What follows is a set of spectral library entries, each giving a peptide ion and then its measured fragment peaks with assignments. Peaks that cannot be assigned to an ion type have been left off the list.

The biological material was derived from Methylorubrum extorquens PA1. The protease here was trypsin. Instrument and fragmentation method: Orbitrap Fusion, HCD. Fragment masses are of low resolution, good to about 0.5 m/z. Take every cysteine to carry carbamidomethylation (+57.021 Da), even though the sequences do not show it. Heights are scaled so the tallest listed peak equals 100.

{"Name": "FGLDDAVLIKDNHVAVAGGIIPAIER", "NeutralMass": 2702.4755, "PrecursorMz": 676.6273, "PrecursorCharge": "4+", "ms2": [[120.17, 11, "imm. F"], [175.16, 6, "y1"], [293.13, 43, "y5^2"], [417.26, 14, "y3"], [488.34, 16, "y4"], [585.37, 100, "y5"], [586.42, 29, "y5 iso1"], [698.29, 5, "y6"], [718.30, 7, "b7"], [805.27, 16, "b15^2"], [854.79, 10, "b16^2"], [890.37, 16, "b17^2"], [925.62, 6, "y9"], [947.37, 60, "b19^2"], [1003.86, 13, "b20^2"]]}
Confidence: confident

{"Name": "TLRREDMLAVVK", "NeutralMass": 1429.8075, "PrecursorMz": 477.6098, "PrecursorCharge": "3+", "ms2": [[129.14, 19, "y1-18"], [130.17, 24, "y1-17"], [147.06, 24, "y1"], [215.08, 4, "b2"], [246.18, 12, "y2"], [386.13, 30, "b6^2"], [508.55, 16, "b8^2"], [521.70, 8, "y9-18^2"], [543.88, 100, "b9^2"], [593.47, 97, "b10^2"], [642.91, 35, "b11^2"], [1086.58, 4, "b9"]]}
Confidence: confident